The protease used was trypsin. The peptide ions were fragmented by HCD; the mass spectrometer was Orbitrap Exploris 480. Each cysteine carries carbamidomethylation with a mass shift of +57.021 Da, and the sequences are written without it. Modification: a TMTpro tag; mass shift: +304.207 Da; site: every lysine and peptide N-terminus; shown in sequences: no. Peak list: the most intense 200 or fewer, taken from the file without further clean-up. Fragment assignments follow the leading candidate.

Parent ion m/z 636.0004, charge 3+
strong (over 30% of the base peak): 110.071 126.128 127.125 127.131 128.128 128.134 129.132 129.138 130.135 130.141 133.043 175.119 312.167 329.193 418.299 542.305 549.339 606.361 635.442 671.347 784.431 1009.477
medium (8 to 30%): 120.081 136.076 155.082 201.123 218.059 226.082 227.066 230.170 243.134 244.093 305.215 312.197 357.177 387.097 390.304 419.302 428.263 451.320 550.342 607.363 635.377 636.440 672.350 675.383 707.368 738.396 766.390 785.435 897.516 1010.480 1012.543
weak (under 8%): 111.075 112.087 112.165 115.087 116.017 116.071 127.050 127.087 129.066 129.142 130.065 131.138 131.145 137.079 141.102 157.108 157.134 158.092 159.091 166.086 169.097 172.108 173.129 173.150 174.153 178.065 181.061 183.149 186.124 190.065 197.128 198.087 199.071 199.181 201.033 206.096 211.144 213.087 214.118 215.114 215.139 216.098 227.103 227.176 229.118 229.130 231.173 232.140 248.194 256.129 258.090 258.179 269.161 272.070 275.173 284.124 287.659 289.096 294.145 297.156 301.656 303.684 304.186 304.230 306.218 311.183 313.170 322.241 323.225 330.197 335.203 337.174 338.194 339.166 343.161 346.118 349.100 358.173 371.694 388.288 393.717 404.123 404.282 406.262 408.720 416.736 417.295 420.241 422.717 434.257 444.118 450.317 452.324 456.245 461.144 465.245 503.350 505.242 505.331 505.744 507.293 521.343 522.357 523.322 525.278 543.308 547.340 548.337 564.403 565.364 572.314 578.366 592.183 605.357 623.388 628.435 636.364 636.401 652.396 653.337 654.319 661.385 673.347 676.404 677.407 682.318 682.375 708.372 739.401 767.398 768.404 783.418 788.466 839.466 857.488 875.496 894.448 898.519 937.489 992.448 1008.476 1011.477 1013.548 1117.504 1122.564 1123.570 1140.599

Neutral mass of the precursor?
1904.979 Da, from (m/z − 1.00728) × 3.

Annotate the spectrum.
175.119 is y1 +R | 232.140 is y2 +G | 329.193 is y3 +P | 428.263 is y4 +V | 542.305 is y5 +N | 671.347 is y6 +E | 784.431 is y7 +L | 897.516 is y8 +I | 1012.543 is y9 +D | 1140.599 is y10 +Q | 418.299 is b1 +L | 549.339 is b2 +M | 606.361 is b3 +G | 766.390 is b4 +C | 894.448 is b5 +Q | 1009.477 is b6 +D | 1122.564 is b7 +I | 157.108 is y1-H2O | 158.092 is y1-NH3 | 215.114 is y2-NH3 | 311.183 is y3-H2O | 312.167 is y3-NH3 | 525.278 is y5-NH3 | 653.337 is y6-H2O | 654.319 is y6-NH3 | 992.448 is b6-NH3 | 390.304 is a1 | 521.343 is a2 | 578.366 is a3 | 738.396 is a4 | 127.087 is int. PG-CO | 155.082 is int. PG | 186.124 is int. NV-CO | 190.065 is int. GC-CO | 197.128 is int. VP | 199.181 is int. IL-CO | 201.123 is int. DI-CO | 214.118 is int. NV | 215.139 is int. LE-CO | 216.098 is int. QD-CO | 218.059 is int. GC | 227.176 is int. IL | 229.118 is int. DI | 243.134 is int. LE | 244.093 is int. QD | 289.096 is int. CQ | 343.161 is int. ENV | 346.118 is int. GCQ | 349.100 is int. MGC | 357.177 is int. QDI | 404.123 is int. CQD | 456.245 is int. LENV | 461.144 is int. GCQD | 112.087 is immonium R-NH3 | 133.043 is immonium C(cam) | 305.215 is cleaved tag | 126.128 is reporter ion | 127.125 is reporter ion | 127.131 is reporter ion | 128.128 is reporter ion | 128.134 is reporter ion | 129.132 is reporter ion | 129.138 is reporter ion | 129.142 is reporter ion | 130.135 is reporter ion | 130.141 is reporter ion | 131.138 is reporter ion | 131.145 is reporter ion | 306.218 is cleaved tag+i | 313.170 is y3-NH3+i | 330.197 is y3+i | 419.302 is b1+i | 543.308 is y5+i | 550.342 is b2+i | 607.363 is b3+i | 672.350 is y6+i | 739.401 is a4+i | 767.398 is b4+i | 768.404 is b4+2i | 785.435 is y7+i | 898.519 is y8+i | 1010.480 is b6+i | 1011.477 is b6+2i | 1013.548 is y9+i | 1123.570 is b7+i

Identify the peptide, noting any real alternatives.
1. LMGCQDILENVPGR | 0.99